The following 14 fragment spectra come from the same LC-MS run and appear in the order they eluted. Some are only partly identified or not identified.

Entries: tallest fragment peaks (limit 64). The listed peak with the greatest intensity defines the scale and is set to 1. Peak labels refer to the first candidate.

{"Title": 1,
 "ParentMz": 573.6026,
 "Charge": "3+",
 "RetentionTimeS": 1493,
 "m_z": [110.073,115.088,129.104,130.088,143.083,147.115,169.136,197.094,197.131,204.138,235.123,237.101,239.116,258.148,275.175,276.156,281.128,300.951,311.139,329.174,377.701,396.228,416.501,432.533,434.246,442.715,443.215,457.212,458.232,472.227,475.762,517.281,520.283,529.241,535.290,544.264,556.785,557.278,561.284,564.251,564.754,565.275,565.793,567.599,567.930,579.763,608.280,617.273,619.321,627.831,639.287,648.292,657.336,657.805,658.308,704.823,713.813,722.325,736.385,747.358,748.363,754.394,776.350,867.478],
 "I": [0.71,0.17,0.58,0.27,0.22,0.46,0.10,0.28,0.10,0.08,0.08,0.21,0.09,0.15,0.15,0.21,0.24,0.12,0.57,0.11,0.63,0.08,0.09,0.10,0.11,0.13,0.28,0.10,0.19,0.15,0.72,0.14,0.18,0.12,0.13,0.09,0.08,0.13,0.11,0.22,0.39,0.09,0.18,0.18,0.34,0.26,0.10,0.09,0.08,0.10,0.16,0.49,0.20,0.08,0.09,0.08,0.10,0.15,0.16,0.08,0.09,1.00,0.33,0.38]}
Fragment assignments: imm H at 110.073 | y1-H2O at 129.104 | y1-NH3 at 130.088 | y1 at 147.115 | b2 at 197.094 | y2-H2O at 258.148 | y2 at 276.156 | b3 at 311.139 | y8^2 at 457.212 | b9^2 at 472.227 | b5-NH3 at 544.264 | b5 at 561.284 | precursor-H2O^3 at 567.599 | precursor-NH3^3 at 567.930 | y11^2 at 579.763 | y12-H2O^2 at 639.287 | y12^2 at 648.292 | b13^2 at 657.805 | b13^2 M+1 at 658.308 | b14-NH3^2 at 713.813 | b14^2 at 722.325 | y7 at 776.350
Proposed sequence: VN[Ammonia-loss]NIHTSGHGGQEEEK (0.55); or VNN[Ammonia-loss]IHTSGHGGQEEEK (0.20)
These differ only in where the modification sits.
Observed mass: 1717.786 Da

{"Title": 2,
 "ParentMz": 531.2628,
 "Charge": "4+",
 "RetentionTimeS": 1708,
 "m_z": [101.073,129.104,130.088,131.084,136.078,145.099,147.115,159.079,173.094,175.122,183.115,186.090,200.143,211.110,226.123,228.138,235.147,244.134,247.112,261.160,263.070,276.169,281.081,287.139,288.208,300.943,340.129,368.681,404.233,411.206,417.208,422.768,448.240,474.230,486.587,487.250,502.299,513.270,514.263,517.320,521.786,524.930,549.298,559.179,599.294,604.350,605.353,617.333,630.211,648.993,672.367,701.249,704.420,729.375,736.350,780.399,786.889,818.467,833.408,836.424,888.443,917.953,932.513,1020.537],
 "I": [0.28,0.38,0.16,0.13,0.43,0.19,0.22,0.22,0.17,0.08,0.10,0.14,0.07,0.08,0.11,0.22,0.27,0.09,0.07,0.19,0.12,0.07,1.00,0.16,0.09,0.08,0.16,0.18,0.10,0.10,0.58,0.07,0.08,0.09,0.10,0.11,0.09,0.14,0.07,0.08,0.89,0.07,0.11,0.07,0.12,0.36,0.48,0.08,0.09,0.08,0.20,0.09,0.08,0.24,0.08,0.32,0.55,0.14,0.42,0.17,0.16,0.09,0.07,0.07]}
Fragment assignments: imm Q at 101.073 | y1-H2O at 129.104 | y1-NH3 at 130.088 | a2 at 131.084 | imm Y at 136.078 | y1 at 147.115 | b2 at 159.079 | b3 at 287.139 | y14^3 at 486.587 | y15^3 at 524.930 | y5 at 549.298 | y14^2 at 729.375 | y15^2 at 786.889 | y16^2 at 836.424 | y17^2 at 917.953 | y9 at 1020.537
Proposed sequence: TGQYVDGSGHVVDKETTAEK picked at isotope +1 (0.90)
Explained intensity: 28%
Observed mass: 2121.022 Da (M+1 peak)
Stretches of unproven order: T1-G2, G7-V11, V12-E15, T16-E19

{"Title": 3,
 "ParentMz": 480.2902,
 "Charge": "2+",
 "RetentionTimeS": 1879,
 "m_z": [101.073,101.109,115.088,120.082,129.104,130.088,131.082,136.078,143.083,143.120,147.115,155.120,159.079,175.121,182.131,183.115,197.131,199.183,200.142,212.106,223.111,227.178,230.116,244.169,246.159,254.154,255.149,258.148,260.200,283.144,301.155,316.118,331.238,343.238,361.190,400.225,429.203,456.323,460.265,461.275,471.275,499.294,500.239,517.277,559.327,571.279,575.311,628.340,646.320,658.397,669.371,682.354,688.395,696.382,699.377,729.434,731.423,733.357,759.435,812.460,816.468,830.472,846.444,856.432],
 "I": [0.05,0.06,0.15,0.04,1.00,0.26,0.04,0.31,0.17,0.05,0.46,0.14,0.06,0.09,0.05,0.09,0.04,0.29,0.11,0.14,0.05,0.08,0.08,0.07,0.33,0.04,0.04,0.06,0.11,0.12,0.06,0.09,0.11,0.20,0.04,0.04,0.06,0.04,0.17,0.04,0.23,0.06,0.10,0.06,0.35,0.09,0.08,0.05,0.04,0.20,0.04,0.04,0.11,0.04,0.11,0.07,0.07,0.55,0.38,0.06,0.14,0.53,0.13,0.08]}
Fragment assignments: a1 at 101.109 | y1-H2O at 129.104 | y1-NH3 at 130.088 | y1 at 147.115 | b2-H2O at 182.131 | b2-NH3 at 183.115 | b2 at 200.142 | b3-NH3 at 254.154 | y2 at 260.200 | internal-VEAE at 429.203 | precursor-NH3^2 at 471.275 | b5 at 499.294 | b7-NH3 at 682.354 | y6 at 688.395 | b7 at 699.377 | y7 at 759.435 | b8 at 812.460 | y8 at 830.472
Proposed sequence: KAAVEAEIK picked at isotope +1 (0.95)
Explained intensity: 42%
Source protein: tRNA uridine 5-carboxymethylaminomethyl modification enzyme MnmG (mnmG, A0AAW8RDJ3)
Observed mass: 958.566 Da (M+1 peak)
Stretches of unproven order: V4-E5, A6-E7

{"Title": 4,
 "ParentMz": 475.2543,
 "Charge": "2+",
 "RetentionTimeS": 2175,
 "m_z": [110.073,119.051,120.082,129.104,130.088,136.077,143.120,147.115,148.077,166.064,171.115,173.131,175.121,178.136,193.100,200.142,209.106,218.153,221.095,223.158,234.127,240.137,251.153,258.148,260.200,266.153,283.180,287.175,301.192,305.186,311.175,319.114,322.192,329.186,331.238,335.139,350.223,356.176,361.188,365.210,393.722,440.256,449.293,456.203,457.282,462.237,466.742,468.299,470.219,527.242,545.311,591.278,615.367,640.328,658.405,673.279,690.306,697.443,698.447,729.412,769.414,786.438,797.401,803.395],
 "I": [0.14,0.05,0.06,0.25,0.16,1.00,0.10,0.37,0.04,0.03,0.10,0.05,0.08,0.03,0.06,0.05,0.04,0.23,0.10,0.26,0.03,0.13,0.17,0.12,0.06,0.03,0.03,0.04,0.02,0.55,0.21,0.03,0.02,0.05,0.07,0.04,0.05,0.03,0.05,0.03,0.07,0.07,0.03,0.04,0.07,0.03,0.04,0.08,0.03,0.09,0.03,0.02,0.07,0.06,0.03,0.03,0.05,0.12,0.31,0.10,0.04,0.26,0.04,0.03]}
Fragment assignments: imm H at 110.073 | imm F at 120.082 | y1-H2O at 129.104 | y1-NH3 at 130.088 | imm Y at 136.077 | y1 at 147.115 | a2 at 193.100 | internal-HA at 209.106 | b2 at 221.095 | y2 at 260.200 | internal-HAL at 322.192 | y3 at 331.238 | b3 at 335.139 | internal-FHA at 356.176 | y6^2 at 365.210 | y7^2 at 393.722 | internal-GNFH at 456.203 | precursor-NH3^2 at 466.742 | y4 at 468.299 | internal-NFHA at 470.219 | y5 at 615.367 | b6-NH3 at 673.279 | b6 at 690.306 | y6 at 729.412 | y7-NH3 at 769.414 | y7 at 786.438 | b7 at 803.395
Proposed sequence: YGNFHALK (0.99)
Mass error: +12.9 ppm
Explained intensity: 49%
Observed mass: 948.494 Da
Stretches of unproven order: none

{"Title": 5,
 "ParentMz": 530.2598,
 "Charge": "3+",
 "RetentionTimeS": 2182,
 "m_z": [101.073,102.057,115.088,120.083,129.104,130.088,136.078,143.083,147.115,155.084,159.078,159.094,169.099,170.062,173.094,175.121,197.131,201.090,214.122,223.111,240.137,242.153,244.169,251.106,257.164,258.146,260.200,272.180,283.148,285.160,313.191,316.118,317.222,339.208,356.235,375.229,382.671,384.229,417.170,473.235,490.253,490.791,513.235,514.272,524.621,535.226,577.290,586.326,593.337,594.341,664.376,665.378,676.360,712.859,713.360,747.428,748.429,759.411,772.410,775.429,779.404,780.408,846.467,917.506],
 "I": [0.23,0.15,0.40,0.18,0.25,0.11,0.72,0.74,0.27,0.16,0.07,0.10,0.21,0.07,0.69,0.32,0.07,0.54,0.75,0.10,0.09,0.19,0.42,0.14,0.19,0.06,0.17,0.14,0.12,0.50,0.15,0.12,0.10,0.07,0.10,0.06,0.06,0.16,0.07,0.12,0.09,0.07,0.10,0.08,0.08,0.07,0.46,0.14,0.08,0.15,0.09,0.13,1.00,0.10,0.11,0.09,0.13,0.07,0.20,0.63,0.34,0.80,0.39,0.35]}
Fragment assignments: none
Proposed sequence: unidentified
Observed mass: 1587.758 Da

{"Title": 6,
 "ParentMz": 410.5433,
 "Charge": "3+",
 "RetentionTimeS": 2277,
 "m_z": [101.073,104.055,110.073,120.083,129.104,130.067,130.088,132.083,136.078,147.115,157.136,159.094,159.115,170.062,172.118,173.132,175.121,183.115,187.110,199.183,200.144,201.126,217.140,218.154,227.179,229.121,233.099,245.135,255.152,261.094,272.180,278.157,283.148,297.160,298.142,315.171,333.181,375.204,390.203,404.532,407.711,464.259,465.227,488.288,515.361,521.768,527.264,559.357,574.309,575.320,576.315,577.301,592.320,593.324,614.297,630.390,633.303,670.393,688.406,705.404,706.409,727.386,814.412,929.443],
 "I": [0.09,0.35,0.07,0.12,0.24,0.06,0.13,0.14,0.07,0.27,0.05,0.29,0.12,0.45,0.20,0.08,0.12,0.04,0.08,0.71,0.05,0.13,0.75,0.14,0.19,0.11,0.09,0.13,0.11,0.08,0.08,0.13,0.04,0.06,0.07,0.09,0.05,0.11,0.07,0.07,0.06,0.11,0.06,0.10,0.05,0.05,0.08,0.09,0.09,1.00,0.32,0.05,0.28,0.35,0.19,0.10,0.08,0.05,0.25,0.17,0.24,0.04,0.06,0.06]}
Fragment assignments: imm H at 110.073 | y1-H2O at 129.104 | y1-NH3 at 130.088 | y1 at 147.115 | imm W at 159.094 | a2 at 272.180 | y3 at 390.203 | precursor-NH3^3 at 404.532 | y7^2 at 407.711 | y8^2 at 465.227 | y9^2 at 521.768 | y4 at 527.264 | y5 at 614.297 | y6 at 727.386 | y7 at 814.412 | y8 at 929.443
Proposed sequence: WLDSLSHNEK picked at isotope +1 (0.99)
Explained intensity: 18%
Source protein: DEAD/DEAH box helicase family protein (KII88_09180, A0AB35G1V1)
Observed mass: 1228.608 Da (M+1 peak)
Stretches of unproven order: N8-E9

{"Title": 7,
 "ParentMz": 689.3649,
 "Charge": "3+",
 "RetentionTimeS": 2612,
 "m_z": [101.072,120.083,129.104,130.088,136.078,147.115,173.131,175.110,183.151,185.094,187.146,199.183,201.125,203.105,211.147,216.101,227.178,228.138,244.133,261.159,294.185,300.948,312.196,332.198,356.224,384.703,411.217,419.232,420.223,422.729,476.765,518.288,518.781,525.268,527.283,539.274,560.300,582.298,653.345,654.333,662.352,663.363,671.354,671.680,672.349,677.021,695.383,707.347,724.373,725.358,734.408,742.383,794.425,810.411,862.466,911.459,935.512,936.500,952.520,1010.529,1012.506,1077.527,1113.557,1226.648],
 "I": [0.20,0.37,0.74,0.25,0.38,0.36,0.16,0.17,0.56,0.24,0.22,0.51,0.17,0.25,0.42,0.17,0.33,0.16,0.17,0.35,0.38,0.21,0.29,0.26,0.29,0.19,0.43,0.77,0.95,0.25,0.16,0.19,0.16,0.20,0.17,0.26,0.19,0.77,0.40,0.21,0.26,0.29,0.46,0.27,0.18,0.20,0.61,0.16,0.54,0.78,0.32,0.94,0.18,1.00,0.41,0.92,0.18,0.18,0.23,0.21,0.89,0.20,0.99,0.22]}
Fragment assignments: a1 at 101.072 | y1-H2O at 129.104 | y1-NH3 at 130.088 | imm Y at 136.078 | y1 at 147.115 | internal-TT-CO at 175.110 | internal-PL-CO at 183.151 | internal-TT-H2O at 185.094 | internal-TT at 203.105 | internal-PL at 211.147 | y2-NH3 at 244.133 | y2 at 261.159 | internal-PLT-H2O at 294.185 | internal-PLT at 312.196 | y3 at 332.198 | b8-H2O^2 at 411.217 | y4 at 419.232 | b8^2 at 420.223 | b9^2 at 476.765 | b10-H2O^2 at 518.288 | b10-NH3^2 at 518.781 | y5 at 582.298 | y12-H2O^2 at 653.345 | y12^2 at 662.352 | y6 at 695.383 | b7-H2O at 724.373 | b7-NH3 at 725.358 | b7 at 742.383 | y7 at 810.411 | y8 at 911.459 | b9 at 952.520 | y9 at 1012.506 | y10 at 1113.557 | y11 at 1226.648
Proposed sequence: QGKLDEAPLTTTDLYSANK picked at isotope +1 (0.99)
Explained intensity: 69%
Observed mass: 2065.073 Da (M+1 peak)
Stretches of unproven order: Q1-A7

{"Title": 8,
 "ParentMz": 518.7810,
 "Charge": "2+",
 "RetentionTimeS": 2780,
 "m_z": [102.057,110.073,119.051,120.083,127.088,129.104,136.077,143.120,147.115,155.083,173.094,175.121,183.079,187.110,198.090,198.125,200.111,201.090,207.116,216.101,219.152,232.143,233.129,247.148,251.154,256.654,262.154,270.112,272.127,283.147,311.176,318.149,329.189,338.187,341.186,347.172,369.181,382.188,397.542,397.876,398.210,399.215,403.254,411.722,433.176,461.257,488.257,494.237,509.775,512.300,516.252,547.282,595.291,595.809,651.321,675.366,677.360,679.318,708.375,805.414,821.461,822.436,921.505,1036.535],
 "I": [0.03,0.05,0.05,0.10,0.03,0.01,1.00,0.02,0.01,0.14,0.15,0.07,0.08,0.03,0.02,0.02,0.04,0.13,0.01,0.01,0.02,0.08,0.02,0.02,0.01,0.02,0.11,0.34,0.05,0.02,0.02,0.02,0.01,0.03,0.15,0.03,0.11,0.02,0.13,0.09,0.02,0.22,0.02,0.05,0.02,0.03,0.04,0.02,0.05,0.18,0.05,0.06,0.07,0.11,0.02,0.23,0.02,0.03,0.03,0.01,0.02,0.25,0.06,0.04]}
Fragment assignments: imm F at 120.083 | y1 at 175.121 | b2-H2O at 198.090 | b2 at 216.101 | y2 at 232.143 | b3-H2O at 311.176 | b3 at 329.189 | y3 at 347.172 | y4 at 494.237 | precursor-H2O^2 at 509.775 | y5 at 595.291 | y6 at 708.375 | b7 at 805.414 | y7 at 821.461
Proposed sequence: QSLITFN[Deamidated]GR (0.90)
Mass error: +12.1 ppm
Explained intensity: 11%
Source protein: Cytochrome B (KIJ07_03215, A0ABS7V287)
Observed mass: 1035.547 Da
Stretches of unproven order: Q1-S2

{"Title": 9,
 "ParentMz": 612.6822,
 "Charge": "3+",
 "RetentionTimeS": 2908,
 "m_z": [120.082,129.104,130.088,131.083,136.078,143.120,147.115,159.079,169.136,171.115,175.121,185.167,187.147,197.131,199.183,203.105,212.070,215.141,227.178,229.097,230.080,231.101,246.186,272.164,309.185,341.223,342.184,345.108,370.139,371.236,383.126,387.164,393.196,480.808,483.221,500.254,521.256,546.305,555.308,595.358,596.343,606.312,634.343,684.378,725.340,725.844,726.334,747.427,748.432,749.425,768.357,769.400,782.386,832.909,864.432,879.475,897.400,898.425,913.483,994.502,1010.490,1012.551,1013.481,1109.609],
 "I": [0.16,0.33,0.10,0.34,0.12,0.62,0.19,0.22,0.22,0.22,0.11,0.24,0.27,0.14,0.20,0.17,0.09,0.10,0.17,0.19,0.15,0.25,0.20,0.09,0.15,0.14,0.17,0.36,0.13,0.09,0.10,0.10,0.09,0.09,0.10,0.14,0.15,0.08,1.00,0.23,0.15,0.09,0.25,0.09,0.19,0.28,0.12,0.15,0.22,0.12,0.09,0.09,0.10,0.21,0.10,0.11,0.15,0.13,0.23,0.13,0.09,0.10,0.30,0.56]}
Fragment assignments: y1-H2O at 129.104 | y1-NH3 at 130.088 | a2 at 131.083 | y1 at 147.115 | b2 at 159.079 | y2 at 246.186 | internal-NLL at 341.223 | internal-NNL at 342.184 | b4-NH3 at 370.139 | b4 at 387.164 | b5-NH3 at 483.221 | b5 at 500.254 | y10-H2O^2 at 546.305 | y10^2 at 555.308 | y6 at 684.378 | y8 at 913.483 | y9 at 1012.551 | y10 at 1109.609
Proposed sequence: SANNLLIPVTQSVHDVK picked at isotope +1 (0.99)
Explained intensity: 35%
Source protein: ATP-binding protein (KIJ12_01820, A0A9Q3XSH8)
Observed mass: 1835.025 Da (M+1 peak)
Stretches of unproven order: S1-A2, T10-Q11, S12-D15

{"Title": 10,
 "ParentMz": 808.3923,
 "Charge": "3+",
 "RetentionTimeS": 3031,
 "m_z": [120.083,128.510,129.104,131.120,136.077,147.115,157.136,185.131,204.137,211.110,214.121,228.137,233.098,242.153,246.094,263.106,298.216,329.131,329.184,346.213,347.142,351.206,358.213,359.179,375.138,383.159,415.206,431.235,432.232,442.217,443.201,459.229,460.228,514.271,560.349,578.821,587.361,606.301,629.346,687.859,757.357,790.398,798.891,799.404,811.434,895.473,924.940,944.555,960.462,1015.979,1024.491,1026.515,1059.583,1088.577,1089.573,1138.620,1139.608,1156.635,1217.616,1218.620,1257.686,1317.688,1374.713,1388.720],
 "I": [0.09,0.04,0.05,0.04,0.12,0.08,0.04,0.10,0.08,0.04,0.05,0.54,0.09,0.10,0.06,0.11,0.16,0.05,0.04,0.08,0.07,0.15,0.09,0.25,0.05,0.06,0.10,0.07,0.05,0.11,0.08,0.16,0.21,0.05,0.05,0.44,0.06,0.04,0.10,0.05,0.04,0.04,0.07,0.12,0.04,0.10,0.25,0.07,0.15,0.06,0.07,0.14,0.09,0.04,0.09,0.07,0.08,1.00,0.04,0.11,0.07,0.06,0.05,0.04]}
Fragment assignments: imm F at 120.083 | y1-H2O at 129.104 | y1 at 147.115 | b2 at 263.106 | y3 at 358.213 | y15^2 at 924.940 | y16^2 at 960.462 | y17-NH3^2 at 1015.979 | y17^2 at 1024.491
Proposed sequence: FDIQAPVSEFNRDEW[Oxidation]NTPNK (0.30)
Observed mass: 2422.155 Da

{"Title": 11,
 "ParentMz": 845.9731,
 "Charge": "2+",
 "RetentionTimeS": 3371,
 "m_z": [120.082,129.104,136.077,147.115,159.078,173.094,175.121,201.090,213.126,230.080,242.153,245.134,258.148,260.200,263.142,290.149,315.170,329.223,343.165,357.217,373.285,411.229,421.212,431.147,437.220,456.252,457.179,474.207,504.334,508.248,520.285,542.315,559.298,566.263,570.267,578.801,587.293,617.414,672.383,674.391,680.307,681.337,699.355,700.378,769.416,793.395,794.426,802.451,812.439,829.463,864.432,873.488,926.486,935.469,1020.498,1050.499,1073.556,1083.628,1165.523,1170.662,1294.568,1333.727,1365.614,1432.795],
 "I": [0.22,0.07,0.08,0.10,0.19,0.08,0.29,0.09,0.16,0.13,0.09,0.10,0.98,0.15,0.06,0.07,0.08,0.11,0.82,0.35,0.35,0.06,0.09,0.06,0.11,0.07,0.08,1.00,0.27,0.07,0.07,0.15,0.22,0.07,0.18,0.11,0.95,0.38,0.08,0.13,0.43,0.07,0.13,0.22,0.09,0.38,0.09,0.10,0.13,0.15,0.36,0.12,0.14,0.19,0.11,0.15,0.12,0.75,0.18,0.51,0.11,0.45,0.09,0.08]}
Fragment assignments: imm Y at 136.077 | b2 at 159.078 | y1 at 175.121 | b3 at 258.148 | y2 at 290.149 | a4 at 329.223 | b4 at 357.217 | b5 at 520.285 | y10^2 at 542.315 | y6 at 674.391 | y7 at 802.451 | y8 at 873.488 | y10 at 1083.628 | y11 at 1170.662 | y12 at 1333.727 | y13 at 1432.795
Proposed sequence: SAVVYSPLAQGLLTDR picked at isotope +1 (0.99)
Explained intensity: 32%
Observed mass: 1689.932 Da (M+1 peak)
Stretches of unproven order: S1-A2, P7-L8, G11-T14

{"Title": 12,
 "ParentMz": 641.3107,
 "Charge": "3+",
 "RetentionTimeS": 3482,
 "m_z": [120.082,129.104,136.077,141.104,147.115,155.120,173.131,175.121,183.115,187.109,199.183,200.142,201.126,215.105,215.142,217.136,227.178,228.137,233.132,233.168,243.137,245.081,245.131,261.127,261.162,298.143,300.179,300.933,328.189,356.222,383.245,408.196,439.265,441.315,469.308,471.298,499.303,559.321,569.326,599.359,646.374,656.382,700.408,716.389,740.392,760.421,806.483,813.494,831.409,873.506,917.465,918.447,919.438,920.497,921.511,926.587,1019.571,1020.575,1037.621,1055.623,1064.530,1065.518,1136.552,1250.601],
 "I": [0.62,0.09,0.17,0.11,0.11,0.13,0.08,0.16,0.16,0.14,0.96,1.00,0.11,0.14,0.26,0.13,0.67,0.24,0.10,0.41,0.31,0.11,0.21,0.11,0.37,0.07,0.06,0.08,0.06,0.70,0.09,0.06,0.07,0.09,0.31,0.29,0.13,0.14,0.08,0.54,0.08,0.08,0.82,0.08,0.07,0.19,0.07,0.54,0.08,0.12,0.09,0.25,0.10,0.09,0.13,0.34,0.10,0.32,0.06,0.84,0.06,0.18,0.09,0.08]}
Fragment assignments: imm F at 120.082 | y1-H2O at 129.104 | y1 at 147.115 | a2 at 200.142 | b2 at 228.137 | y3 at 383.245 | y7 at 831.409 | y8 at 918.447 | y9 at 1065.518 | y10 at 1136.552 | y11 at 1250.601
Proposed sequence: NIEDVTNAFSDFAN[Deamidated]HVK (0.95)
Mass error: +12.9 ppm
Explained intensity: 19%
Source protein: UDP-N-acetylmuramate--L-alanine ligase (murC, A0ABM9V1Q2)
Observed mass: 1920.910 Da
Stretches of unproven order: N1-I2, E3-T6, D11-N14, H15-V16

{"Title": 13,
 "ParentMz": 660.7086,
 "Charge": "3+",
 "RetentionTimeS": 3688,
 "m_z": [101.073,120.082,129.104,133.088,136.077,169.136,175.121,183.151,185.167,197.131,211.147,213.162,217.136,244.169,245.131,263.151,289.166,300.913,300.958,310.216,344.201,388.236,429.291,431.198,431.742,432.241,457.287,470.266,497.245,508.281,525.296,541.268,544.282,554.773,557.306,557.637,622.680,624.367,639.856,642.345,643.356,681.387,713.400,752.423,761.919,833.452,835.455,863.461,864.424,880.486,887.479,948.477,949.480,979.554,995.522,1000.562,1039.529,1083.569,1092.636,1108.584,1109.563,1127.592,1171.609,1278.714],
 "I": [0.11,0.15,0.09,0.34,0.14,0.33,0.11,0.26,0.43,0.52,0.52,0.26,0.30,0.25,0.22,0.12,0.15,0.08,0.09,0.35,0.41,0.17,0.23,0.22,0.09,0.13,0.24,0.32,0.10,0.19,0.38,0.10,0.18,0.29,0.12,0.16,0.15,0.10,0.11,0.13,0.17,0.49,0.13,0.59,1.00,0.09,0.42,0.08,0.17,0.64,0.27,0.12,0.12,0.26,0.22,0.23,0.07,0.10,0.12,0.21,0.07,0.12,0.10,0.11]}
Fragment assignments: imm Q at 101.073 | imm F at 120.082 | internal-PV-CO at 169.136 | y1 at 175.121 | a2 at 183.151 | internal-LV-CO at 185.167 | internal-PV at 197.131 | b2 at 211.147 | internal-LV at 213.162 | internal-FP-CO at 217.136 | internal-FP at 245.131 | y4^2 at 263.151 | y2 at 289.166 | b3 at 310.216 | internal-PVF at 344.201 | y3 at 388.236 | a4 at 429.291 | internal-PFGE at 431.198 | b4 at 457.287 | internal-ELVQ at 470.266 | y4 at 525.296 | internal-PFGEL at 544.282 | y15^3 at 557.306 | y15^3 M+1 at 557.637 | y17^3 at 622.680 | y5 at 624.367 | y12^2 at 639.856 | internal-PFGELV at 643.356 | y6 at 681.387 | y7 at 752.423 | y14^2 at 761.919 | y15^2 at 835.455 | y8-NH3 at 863.461 | y8 at 880.486 | b8 at 887.479 | y9 at 979.554 | b9 at 1000.562 | y10 at 1092.636 | y12 at 1278.714
Proposed sequence: LPVFPFGELVQAGVHVNR picked at isotope +1 (0.99)
Explained intensity: 76%
Observed mass: 1979.104 Da (M+1 peak)
Stretches of unproven order: P5-F6, G7-E8

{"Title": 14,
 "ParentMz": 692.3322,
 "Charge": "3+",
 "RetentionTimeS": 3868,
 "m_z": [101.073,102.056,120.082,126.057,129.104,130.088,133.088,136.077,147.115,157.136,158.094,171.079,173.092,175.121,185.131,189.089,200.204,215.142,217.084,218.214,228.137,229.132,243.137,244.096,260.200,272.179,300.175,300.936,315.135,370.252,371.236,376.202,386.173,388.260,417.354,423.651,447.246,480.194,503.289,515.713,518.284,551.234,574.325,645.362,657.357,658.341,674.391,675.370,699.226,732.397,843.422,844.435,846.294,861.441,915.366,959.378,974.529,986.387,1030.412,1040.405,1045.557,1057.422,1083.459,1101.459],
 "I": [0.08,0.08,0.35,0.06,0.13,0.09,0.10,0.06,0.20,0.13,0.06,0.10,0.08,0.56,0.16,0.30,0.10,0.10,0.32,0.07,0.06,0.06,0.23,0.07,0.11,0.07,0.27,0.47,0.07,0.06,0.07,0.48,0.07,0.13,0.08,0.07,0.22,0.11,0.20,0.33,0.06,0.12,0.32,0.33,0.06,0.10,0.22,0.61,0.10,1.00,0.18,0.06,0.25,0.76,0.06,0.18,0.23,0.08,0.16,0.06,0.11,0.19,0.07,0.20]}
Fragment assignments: imm Q at 101.073 | imm E at 102.056 | imm F at 120.082 | y1-H2O at 129.104 | y1-NH3 at 130.088 | y1 at 147.115 | internal-LA-CO at 157.136 | internal-LA at 185.131 | a2 at 189.089 | internal-LE-CO at 215.142 | b2 at 217.084 | internal-LE at 243.137 | internal-DQ at 244.096 | y2 at 260.200 | internal-ADQ at 315.135 | y3-H2O at 370.252 | y3-NH3 at 371.236 | internal-AADQ at 386.173 | y3 at 388.260 | y4 at 503.289 | y5 at 574.325 | y6 at 645.362 | b6 at 699.226 | y7 at 732.397 | y8-H2O at 843.422 | b7 at 846.294 | y8 at 861.441 | b8 at 959.378 | y9 at 974.529 | b9 at 1030.412 | y10 at 1045.557 | b10-H2O at 1083.459 | b10 at 1101.459
Proposed sequence: SETNNEFLAALESAADQIK plus an aluminium ion in place of three protons (+23.958 Da), site not determined (0.90)
Source protein: 30S ribosomal protein S1 (rpsA, A0AB35G0T7)
Observed mass: 2073.975 Da

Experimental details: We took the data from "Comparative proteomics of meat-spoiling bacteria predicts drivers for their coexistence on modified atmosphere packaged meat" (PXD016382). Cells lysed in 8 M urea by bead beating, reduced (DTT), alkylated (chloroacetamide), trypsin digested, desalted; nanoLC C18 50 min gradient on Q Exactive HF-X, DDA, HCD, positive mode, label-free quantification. The sample: material: bacterial cells; medium: meat simulation medium; time: exponential growth phase. The enzyme used for digestion was trypsin. Data were collected with HCD fragmentation on Q Exactive HF-X.